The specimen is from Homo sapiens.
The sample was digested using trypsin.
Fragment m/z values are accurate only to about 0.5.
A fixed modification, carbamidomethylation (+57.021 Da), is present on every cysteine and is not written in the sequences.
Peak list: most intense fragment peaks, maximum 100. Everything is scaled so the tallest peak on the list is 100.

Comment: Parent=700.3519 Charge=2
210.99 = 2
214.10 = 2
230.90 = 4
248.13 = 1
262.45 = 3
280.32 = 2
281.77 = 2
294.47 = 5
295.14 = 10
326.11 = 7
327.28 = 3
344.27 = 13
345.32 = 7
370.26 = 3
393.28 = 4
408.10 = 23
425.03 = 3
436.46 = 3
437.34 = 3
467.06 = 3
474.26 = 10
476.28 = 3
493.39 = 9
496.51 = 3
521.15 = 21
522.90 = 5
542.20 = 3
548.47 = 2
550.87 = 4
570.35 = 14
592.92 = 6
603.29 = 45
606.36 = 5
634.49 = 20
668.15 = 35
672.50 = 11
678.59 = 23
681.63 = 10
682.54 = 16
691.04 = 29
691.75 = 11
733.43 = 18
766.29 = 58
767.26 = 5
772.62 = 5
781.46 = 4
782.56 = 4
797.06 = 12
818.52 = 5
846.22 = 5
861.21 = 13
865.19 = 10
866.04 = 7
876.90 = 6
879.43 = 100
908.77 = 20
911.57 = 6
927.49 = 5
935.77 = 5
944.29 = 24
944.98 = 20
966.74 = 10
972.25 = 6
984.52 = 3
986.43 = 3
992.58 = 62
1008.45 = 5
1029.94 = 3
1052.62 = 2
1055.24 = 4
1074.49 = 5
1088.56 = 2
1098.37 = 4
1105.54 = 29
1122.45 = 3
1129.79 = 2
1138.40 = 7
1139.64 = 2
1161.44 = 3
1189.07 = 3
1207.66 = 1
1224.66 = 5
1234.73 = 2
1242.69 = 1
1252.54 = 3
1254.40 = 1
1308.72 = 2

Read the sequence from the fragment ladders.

The precursor at m/z 700.3519, charge 2+, has a neutral mass of 1398.689 Da.

Take water plus a proton (19.018) as the start and read the y series from the C-terminus:
y? 474.26: +455.24 = an unresolved gap
y? 603.29: +129.03 = E
y? 766.29: +163.00 = Y
y? 879.43: +113.14 = L/I
y? 992.58: +113.15 = L/I
y? 1105.54: +112.96 = L/I
y? 1252.54: +147.00 = possibly F, or M(+15.99)
From the last y ion to the whole peptide (MH+): 147.16 = possibly F, or M(+15.99)

Stepping through the b ions from the N-terminus, beginning from a proton (1.007):
b2 295.14: +294.13 = a gap that fits F + F, or F + M(+15.99), or M + Y, or M(+15.99) + M(+15.99) (order open)
b3 408.10: +112.96 = L/I
b4 521.15: +113.05 = L/I

Result: {147.16}{147.00}LLLYE{455.24}, incomplete where a mass is shown. Leu and Ile weigh the same, so both are written L.

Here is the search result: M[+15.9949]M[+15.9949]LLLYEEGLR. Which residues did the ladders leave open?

M[+15.9949] accounts for the 147.16 gap (calc. 147.035).
M[+15.9949] accounts for the 147.00 gap (calc. 147.035).
EGLR accounts for the 455.24 gap (calc. 455.249).
The whole peptide comes to 1398.689 Da, against 1398.689 measured.

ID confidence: confident, 99%
Fragment matches: 295.14 is b2, 408.10 is b3, 474.26 is y4, 521.15 is b4, 603.29 is y5, 766.29 is y6, 767.26 is y6 isotope, 879.43 is y7, 992.58 is y8, 1088.56 is y9-NH3, 1105.54 is y9, 1252.54 is y10